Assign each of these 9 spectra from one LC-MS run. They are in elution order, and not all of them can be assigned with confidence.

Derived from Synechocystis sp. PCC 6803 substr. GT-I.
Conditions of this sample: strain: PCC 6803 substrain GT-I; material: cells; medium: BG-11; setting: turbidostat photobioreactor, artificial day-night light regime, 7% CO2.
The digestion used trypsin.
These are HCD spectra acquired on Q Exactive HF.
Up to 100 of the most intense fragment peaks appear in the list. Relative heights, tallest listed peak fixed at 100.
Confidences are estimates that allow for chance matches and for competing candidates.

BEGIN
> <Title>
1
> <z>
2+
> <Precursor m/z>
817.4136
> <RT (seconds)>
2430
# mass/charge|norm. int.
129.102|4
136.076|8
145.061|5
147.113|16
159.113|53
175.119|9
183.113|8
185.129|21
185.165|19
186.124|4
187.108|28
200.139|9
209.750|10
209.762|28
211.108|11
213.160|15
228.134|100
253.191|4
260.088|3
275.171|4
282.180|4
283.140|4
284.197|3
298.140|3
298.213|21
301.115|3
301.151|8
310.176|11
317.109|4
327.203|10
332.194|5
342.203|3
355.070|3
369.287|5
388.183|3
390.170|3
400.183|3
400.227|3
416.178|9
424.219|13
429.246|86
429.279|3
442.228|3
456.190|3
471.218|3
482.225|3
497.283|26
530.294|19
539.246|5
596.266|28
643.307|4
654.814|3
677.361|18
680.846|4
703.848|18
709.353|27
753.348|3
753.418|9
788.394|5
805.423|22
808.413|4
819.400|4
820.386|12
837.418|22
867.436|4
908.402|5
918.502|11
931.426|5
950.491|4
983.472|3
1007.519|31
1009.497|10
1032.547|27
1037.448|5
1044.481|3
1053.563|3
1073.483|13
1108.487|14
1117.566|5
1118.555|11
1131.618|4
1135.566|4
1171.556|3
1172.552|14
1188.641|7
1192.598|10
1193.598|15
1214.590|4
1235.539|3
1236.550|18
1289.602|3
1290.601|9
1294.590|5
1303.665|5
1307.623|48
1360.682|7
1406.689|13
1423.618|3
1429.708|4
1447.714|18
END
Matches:
1) LNVN(deam)GQGIQLGN(deam)NYK, 0.95
Elemental formula: C70H112N20O25
Backbone bonds with an ion: 13 of 14
Assigned peaks: 228.134 is b2 | 1307.623 is y12 | 1007.519 is y9 | 596.266 is y5 | 709.353 is y6 | 837.418 is y7 | 703.848 is y13++ | 147.113 is y1 | 424.219 is y3 | 1406.689 is y13 | 820.386 is y7-NH3 | 1118.555 is y10-NH3 | 211.108 is b2-NH3 | 310.176 is y2 | 327.203 is b3 | 1192.598 is y11 | 200.139 is a2 | 1290.601 is y12-NH3 | 136.076 is imm Y | 539.246 is y4 | 950.491 is y8 | 1135.566 is y10 | 129.102 is y1-H2O | 808.413 is parent-H2O++ | 301.115 is N(deam)GQ internal | 400.183 is VN(deam)GQ internal | 482.225 is b5-NH3 | 442.228 is b4

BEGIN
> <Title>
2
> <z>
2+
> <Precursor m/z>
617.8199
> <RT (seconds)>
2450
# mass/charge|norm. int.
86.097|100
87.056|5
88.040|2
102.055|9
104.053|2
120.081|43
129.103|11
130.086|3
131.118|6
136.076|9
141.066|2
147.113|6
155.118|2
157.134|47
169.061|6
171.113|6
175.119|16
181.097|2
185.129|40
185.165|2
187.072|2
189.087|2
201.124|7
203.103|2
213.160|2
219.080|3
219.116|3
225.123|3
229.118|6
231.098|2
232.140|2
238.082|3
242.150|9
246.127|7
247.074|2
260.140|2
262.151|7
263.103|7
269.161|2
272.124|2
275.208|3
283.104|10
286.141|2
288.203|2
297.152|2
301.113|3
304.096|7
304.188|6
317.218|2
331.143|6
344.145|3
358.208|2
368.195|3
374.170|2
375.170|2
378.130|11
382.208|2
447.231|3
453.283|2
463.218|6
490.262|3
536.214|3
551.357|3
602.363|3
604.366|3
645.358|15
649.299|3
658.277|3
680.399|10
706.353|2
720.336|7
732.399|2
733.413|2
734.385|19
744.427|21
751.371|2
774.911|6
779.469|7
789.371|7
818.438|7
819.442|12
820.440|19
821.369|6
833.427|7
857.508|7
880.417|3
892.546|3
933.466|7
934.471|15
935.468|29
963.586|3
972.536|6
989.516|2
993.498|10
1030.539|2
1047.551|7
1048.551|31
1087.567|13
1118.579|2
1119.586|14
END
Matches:
1) FN(deam)DIVAQEGLK, 0.99
Elemental formula: C55H87N13O19
Backbone bonds with an ion: 8 of 10
Assigned peaks: 86.097 is imm L/I | 120.081 is imm F | 744.427 is y7 | 645.358 is y6 | 1087.567 is y10 | 378.130 is b3 | 129.103 is y1-H2O | 102.055 is imm E | 263.103 is b2 | 857.508 is y8 | 789.371 is b7 | 147.113 is y1 | 972.536 is y9 | 130.086 is y1-NH3 | 344.145 is N(deam)DI internal | 317.218 is y3 | 88.040 is imm D

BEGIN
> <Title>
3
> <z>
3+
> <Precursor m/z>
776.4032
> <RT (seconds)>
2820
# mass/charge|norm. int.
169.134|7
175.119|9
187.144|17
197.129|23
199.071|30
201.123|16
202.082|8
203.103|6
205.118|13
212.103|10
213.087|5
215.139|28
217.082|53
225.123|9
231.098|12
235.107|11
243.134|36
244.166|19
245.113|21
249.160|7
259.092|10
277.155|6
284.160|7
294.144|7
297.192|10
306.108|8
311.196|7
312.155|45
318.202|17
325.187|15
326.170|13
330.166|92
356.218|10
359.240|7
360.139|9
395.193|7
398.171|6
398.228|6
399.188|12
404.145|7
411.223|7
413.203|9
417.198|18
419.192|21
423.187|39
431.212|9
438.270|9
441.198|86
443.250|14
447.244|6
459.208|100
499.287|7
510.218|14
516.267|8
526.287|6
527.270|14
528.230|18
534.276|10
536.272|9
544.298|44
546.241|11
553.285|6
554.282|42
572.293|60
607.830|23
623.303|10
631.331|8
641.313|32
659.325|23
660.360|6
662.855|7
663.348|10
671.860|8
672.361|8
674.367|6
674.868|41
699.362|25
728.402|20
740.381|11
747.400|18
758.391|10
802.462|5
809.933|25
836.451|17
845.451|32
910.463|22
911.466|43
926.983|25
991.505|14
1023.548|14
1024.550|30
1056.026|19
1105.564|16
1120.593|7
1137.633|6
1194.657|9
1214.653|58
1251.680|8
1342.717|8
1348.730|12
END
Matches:
1) LTEEYAYLQPSLDRFPTGPK via the M+2 peak, 0.90
Elemental formula: C107H161N25O33
Backbone bonds with an ion: 11 of 19
Assigned peaks: 1214.653 is y11 | 845.451 is y15++ | 215.139 is b2 | 809.933 is y14++ | 926.983 is y16++ | 197.129 is b2-H2O | 607.830 is y11++ | 728.402 is y13++ | 244.166 is y2 | 1056.026 is y18++ | 836.451 is y15-H2O++ | 187.144 is a2 | 991.505 is y17++ | 326.170 is b3-H2O | 663.348 is y12-NH3++ | 360.139 is TEE internal | 413.203 is PSLD internal | 672.361 is y12++ M+1 | 671.860 is y12++ | 1342.717 is y12 | 284.160 is y3-NH3 | 662.855 is y12-H2O++ | 499.287 is y5 | 398.171 is YAY internal | 802.462 is y7

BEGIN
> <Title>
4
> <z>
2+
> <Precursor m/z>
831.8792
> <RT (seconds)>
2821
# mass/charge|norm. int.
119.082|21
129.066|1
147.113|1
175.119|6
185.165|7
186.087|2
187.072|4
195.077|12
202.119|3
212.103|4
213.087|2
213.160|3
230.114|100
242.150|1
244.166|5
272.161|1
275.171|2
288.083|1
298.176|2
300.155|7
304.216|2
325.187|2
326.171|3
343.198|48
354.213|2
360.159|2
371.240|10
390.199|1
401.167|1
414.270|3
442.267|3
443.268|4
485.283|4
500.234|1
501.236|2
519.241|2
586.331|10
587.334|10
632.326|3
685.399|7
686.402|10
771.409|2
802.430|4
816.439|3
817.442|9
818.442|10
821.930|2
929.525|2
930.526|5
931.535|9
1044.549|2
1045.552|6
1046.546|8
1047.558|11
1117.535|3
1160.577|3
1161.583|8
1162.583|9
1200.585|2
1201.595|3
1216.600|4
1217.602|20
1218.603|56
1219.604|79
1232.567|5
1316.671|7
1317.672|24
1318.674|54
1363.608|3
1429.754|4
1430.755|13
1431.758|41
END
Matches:
1) DALMDAN(deam)EGILEDQK, 0.85
2) none of these, 0.15
Elemental formula: C68H111N17O29S
Backbone bonds with an ion: 10 of 14
Assigned peaks: 300.155 is b3 | 1232.567 is y11 | 187.072 is b2 | 802.430 is y7 | 1117.535 is y10 | 1363.608 is y12 | 632.326 is y5 | 519.241 is y4 | 275.171 is y2 | 390.199 is y3 | 272.161 is a3 | 147.113 is y1

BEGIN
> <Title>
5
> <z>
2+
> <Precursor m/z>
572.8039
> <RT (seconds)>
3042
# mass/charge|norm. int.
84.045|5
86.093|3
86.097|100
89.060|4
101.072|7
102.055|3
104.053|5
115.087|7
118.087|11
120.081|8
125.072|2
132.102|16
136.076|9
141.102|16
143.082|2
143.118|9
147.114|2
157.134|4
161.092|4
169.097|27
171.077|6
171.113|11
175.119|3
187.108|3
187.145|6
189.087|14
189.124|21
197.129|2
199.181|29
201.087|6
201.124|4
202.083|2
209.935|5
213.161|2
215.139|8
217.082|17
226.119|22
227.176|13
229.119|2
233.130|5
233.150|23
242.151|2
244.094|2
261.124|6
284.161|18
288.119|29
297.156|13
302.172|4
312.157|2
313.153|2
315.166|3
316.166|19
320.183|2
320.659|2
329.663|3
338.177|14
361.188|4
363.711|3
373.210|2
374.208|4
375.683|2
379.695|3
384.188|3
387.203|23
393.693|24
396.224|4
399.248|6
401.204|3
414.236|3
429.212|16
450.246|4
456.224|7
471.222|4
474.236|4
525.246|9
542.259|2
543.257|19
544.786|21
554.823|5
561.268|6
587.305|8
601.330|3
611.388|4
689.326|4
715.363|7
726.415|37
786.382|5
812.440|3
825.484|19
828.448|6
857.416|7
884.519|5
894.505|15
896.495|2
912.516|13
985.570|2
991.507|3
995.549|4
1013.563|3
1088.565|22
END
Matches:
1) (+26)-AAFASSPQAVAV, 0.85
2) none of these, 0.15
Backbone bonds with an ion: 9 of 11
Assigned peaks: 169.097 is b2 | 387.203 is b4 | 189.124 is y2 | 316.166 is b3 | 543.257 is b6-H2O | 141.102 is a2 | 118.087 is y1 | 171.113 is y2-H2O | 120.081 is imm F | 456.224 is b5-H2O | 857.416 is b9 | 101.072 is imm Q | 561.268 is b6 | 84.045 is imm Q-NH3 | 786.382 is b8 | 474.236 is b5

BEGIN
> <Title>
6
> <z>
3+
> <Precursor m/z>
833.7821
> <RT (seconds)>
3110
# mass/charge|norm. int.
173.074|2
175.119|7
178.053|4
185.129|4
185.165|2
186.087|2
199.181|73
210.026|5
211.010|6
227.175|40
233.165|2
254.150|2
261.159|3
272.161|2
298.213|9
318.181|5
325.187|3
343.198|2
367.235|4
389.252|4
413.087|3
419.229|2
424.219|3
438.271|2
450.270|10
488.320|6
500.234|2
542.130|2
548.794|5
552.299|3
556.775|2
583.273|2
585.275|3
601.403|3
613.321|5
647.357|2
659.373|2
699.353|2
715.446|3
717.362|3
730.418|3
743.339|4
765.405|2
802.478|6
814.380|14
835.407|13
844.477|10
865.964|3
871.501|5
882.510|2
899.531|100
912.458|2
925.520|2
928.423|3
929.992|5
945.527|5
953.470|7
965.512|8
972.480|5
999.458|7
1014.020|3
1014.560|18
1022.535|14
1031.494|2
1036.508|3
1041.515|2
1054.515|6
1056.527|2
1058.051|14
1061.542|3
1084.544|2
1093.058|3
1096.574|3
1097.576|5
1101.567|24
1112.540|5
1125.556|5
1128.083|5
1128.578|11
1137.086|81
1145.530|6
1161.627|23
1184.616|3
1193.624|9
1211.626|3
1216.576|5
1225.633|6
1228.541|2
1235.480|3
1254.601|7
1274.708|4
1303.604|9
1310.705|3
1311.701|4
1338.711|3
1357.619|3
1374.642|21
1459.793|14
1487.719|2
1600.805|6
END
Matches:
1) IIASANAQRN(deam)GQIFDPSNLVTLR, 0.95
Elemental formula: C108H179N33O35
Backbone bonds with an ion: 21 of 22
Assigned peaks: 899.531 is y8 | 1137.086 is y21++ | 199.181 is a2 | 227.175 is b2 | 1101.567 is y20++ | 1161.627 is y10 | 1014.560 is y9 | 1058.051 is y19++ | 1022.535 is y18++ | 1459.793 is y13 | 1128.578 is y21-NH3++ | 450.270 is y8++ | 298.213 is b3 | 1193.624 is y22++ | 965.512 is y17++ | 175.119 is y1 | 1600.805 is b15 | 802.478 is y7 | 1225.633 is b12 | 488.320 is y4 | 613.321 is b12++ | 929.992 is y16++ | 1128.083 is y21-H2O++ | 1097.576 is b11 | 1274.708 is y11 | 185.129 is IA internal | 367.235 is b4-H2O | 389.252 is y3 | 1093.058 is y20-NH3++ | 715.446 is y6 | 1338.711 is b13 | 261.159 is IF internal | 865.964 is y15++ | 1184.616 is y22-H2O++ | 601.403 is y5 | 1014.020 is y18-NH3++ | 882.510 is y8-NH3 | 438.271 is b5-H2O | 233.165 is IF-CO internal | 925.520 is b9 | 254.150 is IAS-H2O internal | 186.087 is AN internal | 343.198 is IASA internal | 272.161 is IAS internal

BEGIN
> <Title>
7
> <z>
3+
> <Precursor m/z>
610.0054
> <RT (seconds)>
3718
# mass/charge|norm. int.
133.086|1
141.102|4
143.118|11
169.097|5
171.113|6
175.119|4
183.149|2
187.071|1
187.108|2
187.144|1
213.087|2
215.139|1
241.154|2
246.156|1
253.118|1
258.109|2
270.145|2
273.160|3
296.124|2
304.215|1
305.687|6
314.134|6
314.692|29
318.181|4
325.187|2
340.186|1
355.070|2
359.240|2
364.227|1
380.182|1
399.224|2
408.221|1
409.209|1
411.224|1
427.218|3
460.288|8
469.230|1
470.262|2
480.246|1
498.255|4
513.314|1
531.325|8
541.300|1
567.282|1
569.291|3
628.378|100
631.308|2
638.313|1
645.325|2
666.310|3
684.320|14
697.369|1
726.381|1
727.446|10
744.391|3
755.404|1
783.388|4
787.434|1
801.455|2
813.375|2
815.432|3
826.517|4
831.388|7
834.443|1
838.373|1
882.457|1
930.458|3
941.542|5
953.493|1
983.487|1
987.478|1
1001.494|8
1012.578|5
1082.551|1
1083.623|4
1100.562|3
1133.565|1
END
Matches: no peptide assigned

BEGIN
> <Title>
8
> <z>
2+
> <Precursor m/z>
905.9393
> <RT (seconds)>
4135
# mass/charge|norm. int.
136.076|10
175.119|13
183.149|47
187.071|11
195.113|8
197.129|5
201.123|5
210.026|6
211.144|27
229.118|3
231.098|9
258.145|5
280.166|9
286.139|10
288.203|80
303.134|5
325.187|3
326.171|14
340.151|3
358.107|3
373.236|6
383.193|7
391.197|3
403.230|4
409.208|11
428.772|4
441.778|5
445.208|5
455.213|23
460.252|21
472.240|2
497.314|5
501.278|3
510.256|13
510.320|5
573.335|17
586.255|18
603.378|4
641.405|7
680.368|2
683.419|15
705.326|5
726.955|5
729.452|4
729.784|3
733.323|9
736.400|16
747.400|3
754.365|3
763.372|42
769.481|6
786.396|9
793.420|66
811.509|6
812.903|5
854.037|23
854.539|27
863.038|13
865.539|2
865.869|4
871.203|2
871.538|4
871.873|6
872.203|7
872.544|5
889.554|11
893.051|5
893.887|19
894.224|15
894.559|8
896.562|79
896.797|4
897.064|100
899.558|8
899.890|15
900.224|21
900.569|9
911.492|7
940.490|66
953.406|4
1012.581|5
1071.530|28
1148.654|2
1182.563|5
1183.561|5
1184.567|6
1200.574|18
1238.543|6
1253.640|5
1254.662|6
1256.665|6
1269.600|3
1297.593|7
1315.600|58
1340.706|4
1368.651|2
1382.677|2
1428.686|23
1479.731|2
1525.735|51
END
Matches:
1) ADVPLS(fo)EMFGYIGDLR, 0.90
Elemental formula: C81H123N19O26S
Backbone bonds with an ion: 14 of 15
Assigned peaks: 288.203 is y2 | 793.420 is y7 | 940.490 is y8 | 1315.600 is y11 | 1525.735 is y13 | 183.149 is PL-CO internal | 763.372 is y13++ | 1071.530 is y9 | 211.144 is PL internal | 455.213 is PLS(fo)E internal | 1428.686 is y12 | 460.252 is y4 | 1200.574 is y10 | 586.255 is PLS(fo)EM internal | 573.335 is y5 | 736.400 is y6 | 326.171 is PLS(fo) internal | 175.119 is y1 | 187.071 is b2 | 286.139 is b3 | 136.076 is imm Y | 733.323 is PLS(fo)EMF internal | 383.193 is b4 | 1297.593 is y11-H2O | 1238.543 is b11 | 1184.567 is y10-H2O M+2 | 1183.561 is y10-H2O M+1 | 1182.563 is y10-H2O | 201.123 is LS(fo)-CO internal | 258.145 is a3 | 197.129 is VP internal | 812.903 is y14++ | 403.230 is y3 | 229.118 is LS(fo) internal | 391.197 is GYIG internal | 754.365 is y13-H2O++

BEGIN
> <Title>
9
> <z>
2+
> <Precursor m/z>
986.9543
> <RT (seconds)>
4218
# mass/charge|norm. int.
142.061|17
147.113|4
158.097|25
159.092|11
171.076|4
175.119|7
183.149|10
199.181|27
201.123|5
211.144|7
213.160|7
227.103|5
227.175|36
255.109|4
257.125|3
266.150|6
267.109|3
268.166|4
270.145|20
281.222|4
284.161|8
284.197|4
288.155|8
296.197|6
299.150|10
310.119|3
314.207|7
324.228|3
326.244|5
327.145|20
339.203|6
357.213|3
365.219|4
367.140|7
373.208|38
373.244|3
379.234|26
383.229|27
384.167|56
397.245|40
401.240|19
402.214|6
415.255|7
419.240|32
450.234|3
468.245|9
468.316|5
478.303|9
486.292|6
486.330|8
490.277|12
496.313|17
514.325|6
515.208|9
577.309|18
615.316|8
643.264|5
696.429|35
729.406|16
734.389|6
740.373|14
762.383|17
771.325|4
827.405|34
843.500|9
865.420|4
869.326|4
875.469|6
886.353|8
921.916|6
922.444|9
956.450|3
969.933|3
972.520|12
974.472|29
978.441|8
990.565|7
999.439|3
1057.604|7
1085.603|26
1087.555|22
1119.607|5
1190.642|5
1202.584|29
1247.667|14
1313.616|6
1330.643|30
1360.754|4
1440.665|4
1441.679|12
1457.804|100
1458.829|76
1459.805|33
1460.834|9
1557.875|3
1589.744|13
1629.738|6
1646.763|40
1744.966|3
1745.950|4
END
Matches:
1) (+26)-NWGMQQDLFSYSAPFR, 0.80
2) none of these, 0.20
Assigned peaks: 384.167 is b3 | 1646.763 is y14 | 827.405 is y7 | 419.240 is y3 | 1330.643 is y11 | 974.472 is y8 | 1202.584 is y10 | 1087.555 is y9 | 327.145 is b2 | 577.309 is y5 | 740.373 is y6 | 1589.744 is y13 | 490.277 is y4 | 1441.679 is y12-NH3 | 159.092 is imm W | 299.150 is a2 | 515.208 is b4 | 886.353 is b7 | 978.441 is parent-NH3++ | 175.119 is y1 | 367.140 is b3-NH3 | 1313.616 is y11-NH3 | 1629.738 is y14-NH3 | 402.214 is y3-NH3 | 643.264 is b5 | 869.326 is b7-NH3 | 771.325 is b6 | 999.439 is b8 | 310.119 is b2-NH3